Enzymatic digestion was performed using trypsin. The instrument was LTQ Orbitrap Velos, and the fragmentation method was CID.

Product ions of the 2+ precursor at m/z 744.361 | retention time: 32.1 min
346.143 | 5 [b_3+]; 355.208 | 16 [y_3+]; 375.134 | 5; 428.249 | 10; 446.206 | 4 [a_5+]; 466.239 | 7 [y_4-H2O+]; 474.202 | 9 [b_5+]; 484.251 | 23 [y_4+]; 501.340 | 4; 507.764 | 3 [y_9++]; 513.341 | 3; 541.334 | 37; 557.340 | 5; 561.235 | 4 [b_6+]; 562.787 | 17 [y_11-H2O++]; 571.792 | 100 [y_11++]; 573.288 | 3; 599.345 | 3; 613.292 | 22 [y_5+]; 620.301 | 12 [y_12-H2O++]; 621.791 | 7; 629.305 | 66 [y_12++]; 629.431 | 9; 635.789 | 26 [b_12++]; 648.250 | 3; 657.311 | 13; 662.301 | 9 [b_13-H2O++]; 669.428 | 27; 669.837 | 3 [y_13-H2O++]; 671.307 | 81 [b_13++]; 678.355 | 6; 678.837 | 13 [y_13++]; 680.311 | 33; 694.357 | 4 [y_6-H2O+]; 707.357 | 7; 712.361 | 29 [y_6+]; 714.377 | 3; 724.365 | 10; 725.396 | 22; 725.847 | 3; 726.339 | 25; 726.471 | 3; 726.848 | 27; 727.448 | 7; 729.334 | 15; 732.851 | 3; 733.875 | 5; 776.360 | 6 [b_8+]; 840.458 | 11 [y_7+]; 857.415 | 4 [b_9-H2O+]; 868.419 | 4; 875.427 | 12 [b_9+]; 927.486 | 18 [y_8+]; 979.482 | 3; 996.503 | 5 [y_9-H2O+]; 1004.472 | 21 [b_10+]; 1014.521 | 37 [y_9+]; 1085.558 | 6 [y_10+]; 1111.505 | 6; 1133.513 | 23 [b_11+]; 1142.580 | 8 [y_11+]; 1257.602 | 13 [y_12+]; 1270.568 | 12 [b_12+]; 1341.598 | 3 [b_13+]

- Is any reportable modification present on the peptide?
  Modifications to report: none.

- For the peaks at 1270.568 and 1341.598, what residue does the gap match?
  The difference is 71.030, which corresponds to alanine (A), residue mass 71.037.

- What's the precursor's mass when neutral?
  With 1.00728 as the proton mass, (m/z − 1.00728) × 2 = 1486.707 Da.

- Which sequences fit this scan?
  MVDGASSKVEEHAK
Confidence: high, 99%
Lower-ranked matches: nothing close

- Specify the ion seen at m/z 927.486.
  The ion observed at m/z 927.486 is y_8+. It represents the last 8 residues (SKVEEHAK), charge 1+.